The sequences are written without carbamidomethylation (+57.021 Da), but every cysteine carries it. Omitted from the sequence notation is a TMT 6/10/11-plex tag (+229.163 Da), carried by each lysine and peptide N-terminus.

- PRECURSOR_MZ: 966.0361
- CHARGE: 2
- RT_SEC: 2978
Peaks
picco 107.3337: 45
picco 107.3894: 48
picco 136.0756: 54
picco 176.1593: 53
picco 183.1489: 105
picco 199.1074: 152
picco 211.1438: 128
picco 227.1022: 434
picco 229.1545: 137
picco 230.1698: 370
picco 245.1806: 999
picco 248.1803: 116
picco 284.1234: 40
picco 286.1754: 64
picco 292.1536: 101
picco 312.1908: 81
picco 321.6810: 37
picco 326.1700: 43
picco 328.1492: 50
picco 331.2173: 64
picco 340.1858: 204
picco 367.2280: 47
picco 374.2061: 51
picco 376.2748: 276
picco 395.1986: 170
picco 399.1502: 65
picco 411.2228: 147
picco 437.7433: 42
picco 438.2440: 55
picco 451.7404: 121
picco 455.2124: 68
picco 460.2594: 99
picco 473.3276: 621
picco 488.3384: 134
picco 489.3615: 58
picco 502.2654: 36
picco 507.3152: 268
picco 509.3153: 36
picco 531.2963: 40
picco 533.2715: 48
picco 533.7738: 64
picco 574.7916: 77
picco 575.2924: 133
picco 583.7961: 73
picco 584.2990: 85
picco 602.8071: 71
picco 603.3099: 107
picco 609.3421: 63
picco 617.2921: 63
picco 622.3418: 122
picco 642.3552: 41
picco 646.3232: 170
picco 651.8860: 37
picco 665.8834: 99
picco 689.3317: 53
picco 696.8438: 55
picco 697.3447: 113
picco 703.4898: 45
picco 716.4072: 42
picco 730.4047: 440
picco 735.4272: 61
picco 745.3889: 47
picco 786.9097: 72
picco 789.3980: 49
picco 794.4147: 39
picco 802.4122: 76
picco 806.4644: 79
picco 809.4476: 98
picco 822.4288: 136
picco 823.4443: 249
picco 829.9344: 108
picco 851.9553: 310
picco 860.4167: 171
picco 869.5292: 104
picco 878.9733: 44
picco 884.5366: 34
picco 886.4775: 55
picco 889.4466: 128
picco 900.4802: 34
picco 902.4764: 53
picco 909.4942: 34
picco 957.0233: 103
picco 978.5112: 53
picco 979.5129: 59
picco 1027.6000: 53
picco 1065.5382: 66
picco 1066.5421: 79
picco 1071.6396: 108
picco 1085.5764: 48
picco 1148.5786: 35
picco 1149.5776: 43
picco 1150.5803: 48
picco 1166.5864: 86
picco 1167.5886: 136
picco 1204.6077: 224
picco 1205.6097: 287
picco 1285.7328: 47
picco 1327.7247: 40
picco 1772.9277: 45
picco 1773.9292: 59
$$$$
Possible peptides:
#1 TEADVDKLEWGPL [99%]
Mass error: +6.4 ppm; Matched intensity: 24%; Bonds covered: 12 of 12; Observed mass: 1930.058 Da; Order not shown by the fragments: none
Fragment assignments:
- 211.1438: y2-18
- 229.1545: y2
- 230.1698: tag ion
- 286.1754: y3
- 331.2173: b1
- 460.2594: b2
- 531.2963: b3
- 609.3421: b7(2+)
- 646.3232: b4
- 665.8834: b8(2+)
- 730.4047: b9(2+)
- 745.3889: b5
- 823.4443: b10(2+)
- 851.9553: b11(2+)
- 860.4167: b6
- 900.4802: b12(2+)
- 957.0233: precursor-18(2+)
- 1071.6396: y7
- 1285.7328: y9

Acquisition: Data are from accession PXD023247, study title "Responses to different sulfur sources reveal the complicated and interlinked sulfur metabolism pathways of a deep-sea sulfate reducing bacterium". Material from Oceanidesulfovibrio marinus was analysed. The sample: run type: fraction series; strain: CS1; material: cells. Digestion was done with trypsin. The peptide ions were fragmented by HCD; the mass spectrometer was Q Exactive Plus.